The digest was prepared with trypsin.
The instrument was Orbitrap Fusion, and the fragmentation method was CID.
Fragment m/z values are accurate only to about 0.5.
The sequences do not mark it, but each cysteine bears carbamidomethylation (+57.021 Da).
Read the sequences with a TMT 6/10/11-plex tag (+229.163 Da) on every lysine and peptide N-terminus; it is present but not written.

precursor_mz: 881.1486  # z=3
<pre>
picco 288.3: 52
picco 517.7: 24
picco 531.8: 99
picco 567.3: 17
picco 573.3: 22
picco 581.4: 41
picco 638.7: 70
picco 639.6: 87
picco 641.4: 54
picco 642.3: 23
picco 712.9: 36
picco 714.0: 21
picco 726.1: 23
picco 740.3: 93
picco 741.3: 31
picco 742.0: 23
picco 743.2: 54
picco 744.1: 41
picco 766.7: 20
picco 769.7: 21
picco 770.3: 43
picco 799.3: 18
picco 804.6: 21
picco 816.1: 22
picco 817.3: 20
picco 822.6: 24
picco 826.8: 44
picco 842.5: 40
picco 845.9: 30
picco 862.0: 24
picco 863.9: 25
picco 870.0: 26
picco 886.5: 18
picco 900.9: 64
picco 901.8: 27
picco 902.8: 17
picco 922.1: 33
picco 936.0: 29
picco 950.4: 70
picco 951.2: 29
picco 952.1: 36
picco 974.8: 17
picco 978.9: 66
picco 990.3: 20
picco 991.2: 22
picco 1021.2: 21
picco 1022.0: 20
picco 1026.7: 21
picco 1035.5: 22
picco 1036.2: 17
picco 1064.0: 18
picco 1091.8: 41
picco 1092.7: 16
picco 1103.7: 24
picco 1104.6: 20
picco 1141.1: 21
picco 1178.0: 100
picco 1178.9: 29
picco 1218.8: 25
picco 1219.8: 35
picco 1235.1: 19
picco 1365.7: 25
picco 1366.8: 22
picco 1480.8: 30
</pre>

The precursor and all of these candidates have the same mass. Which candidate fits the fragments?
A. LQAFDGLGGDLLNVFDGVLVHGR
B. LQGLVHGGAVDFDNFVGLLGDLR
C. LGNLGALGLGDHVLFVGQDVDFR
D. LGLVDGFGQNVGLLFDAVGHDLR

The peptide is LQGLVHGGAVDFDNFVGLLGDLR (B).

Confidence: 99%
Peak annotations: y2 at 288.3 | b9^2 at 531.8 | y5 at 573.3 | b10^2 at 581.4 | b11^2 at 638.7 | b4 at 641.4 | b4 iso1 at 642.3 | b12^2 at 712.9 | b5 at 740.3 | b5 iso1 at 741.3 | y7 at 743.2 | b13^2 at 770.3 | b14^2 at 826.8 | y8 at 842.5 | b15^2 at 900.9 | b16^2 at 950.4 | b17^2 at 978.9 | b18^2 at 1035.5 | b19^2 at 1091.8 | y10 at 1103.7 | y10 iso1 at 1104.6 | y22-18^2 at 1141.1 | b21^2 at 1178.0 | y11 at 1218.8 | y12 at 1365.7 | y12 iso1 at 1366.8 | y13 at 1480.8